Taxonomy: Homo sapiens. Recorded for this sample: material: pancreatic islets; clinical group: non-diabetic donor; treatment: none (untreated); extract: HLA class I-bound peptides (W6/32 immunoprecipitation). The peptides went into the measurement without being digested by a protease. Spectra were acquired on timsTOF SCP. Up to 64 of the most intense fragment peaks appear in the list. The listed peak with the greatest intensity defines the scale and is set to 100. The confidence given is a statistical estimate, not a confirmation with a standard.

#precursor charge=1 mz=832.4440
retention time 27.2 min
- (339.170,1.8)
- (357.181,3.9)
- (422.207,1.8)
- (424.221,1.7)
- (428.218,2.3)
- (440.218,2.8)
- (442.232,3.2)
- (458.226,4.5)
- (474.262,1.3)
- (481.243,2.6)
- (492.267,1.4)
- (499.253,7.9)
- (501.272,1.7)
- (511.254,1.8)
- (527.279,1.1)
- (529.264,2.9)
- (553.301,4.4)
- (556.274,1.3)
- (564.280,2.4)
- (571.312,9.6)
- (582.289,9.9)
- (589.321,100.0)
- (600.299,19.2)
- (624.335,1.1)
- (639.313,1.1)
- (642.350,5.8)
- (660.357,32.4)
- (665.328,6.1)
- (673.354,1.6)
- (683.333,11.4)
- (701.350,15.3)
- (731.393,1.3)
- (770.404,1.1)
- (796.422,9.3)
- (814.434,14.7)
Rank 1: TAAPTGTTI - 99%
Modified residues: none; Chemical formula: C35H61N9O14; Precursor mass error: +3.5 ppm; Share of listed intensity explained: 85%; Backbone bonds with an ion: 8 of 8; Source protein: Nuclear pore complex protein Nup98-Nup96 (NUP98, P52948); Protein positions: 154-162
Ions assigned:
357.181 internal PTGT
424.221 b5-18
442.232 b5
458.226 internal PTGTT
474.262 y5-18
481.243 b6-18
492.267 y5
499.253 b6
571.312 y6-18
582.289 b7-18
589.321 y6
600.299 b7
642.350 y7-18
660.357 y7
673.354 a8
683.333 b8-18
701.350 b8
731.393 y8
814.434 precursor-18